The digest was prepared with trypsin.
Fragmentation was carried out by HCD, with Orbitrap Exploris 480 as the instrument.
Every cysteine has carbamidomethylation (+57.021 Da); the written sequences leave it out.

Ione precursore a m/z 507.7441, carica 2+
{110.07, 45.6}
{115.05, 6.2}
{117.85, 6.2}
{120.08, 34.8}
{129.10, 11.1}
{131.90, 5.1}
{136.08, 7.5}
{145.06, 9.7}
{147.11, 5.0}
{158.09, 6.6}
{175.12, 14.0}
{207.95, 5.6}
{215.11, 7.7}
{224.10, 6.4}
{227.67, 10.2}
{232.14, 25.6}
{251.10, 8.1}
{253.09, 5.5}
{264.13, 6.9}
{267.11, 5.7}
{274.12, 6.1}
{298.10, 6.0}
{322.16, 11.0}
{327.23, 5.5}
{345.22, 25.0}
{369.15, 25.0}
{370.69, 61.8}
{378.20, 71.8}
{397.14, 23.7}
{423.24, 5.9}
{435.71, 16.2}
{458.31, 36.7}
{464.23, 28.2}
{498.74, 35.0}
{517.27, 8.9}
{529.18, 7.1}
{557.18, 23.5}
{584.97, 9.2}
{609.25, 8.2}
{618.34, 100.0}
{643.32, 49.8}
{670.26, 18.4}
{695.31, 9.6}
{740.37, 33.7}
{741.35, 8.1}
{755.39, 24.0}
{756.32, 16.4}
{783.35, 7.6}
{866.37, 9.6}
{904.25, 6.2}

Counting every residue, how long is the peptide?
A total of 9 residues.

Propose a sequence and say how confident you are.
- SGDHCIIGR: high

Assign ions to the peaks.
110.07: Imm-H
145.06: b2
158.09: y1-NH3
175.12: y1
215.11: y2-NH3
232.14: y2
253.09: int DH
274.12: int CI
345.22: y3
369.15: a4
378.20: y6++
397.14: b4
435.71: y7++
458.31: y4
464.23: y8++
498.74: prec-H2O++
529.18: a5
557.18: b5
618.34: y5
670.26: b6
755.39: y6
783.35: b7

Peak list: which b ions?
b2, b4, b5, b6 and b7.

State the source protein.
Superoxide dismutase [Cu-Zn] (SOD1, P00441), residues 108 to 116.

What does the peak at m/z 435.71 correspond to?
m/z 435.71, ion y7++, the last 7 residues (DHCIIGR), charge 2+.

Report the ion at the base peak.
The peak at m/z 618.34 is assigned to y5, which represents the last 5 residues (CIIGR), charge 1+.